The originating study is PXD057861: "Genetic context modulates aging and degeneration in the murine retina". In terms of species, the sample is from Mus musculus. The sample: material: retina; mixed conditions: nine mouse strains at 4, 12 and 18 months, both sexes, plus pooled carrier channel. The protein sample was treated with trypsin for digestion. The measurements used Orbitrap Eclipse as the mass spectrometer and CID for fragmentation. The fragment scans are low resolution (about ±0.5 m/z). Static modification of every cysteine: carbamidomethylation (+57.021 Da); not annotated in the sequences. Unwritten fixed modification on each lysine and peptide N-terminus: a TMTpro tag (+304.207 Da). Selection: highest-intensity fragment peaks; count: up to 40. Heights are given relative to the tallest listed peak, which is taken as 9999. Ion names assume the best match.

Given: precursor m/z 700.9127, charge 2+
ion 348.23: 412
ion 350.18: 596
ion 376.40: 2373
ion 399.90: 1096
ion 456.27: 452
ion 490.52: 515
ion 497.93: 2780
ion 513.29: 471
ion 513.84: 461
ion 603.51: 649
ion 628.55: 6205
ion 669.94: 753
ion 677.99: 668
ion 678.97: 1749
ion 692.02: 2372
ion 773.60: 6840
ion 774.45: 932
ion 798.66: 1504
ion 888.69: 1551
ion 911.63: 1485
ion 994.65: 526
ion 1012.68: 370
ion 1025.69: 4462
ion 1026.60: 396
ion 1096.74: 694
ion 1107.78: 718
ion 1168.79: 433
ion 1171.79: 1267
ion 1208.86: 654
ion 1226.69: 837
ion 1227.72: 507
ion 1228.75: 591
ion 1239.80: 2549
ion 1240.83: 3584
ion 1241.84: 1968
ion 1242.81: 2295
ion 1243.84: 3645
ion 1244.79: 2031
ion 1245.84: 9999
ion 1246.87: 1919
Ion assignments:
y4 490.52
y5 603.51
y7 773.60
y8 888.69
y9 1025.69
b1 376.40
b3 628.55
b5 798.66
b5 2+ 399.90
b6 911.63
b7 1012.68
b9 1226.69
b7-H2O 994.65
b7-H2O 2+ 497.93
b8-H2O 1107.78
b9-H2O 1208.86
a1 348.23
prec-H2O 2+ 692.02
y7 13C 774.45
y9 13C 1026.60
b9 13C 1227.72
Sequence: AHDAVLTLTR
P(correct): 99%
Other contenders: none in contention
Modified residues: only the fixed ones | Molecular formula: C55[13C]7H106N16[15N]2O18 | Precursor error: +0.0 ppm | Bonds covered: 7 of 9 | Taxon: Mus musculus | Neutral mass: 1399.811 Da | Residues the ladder does not order: A4-V5, L8-T9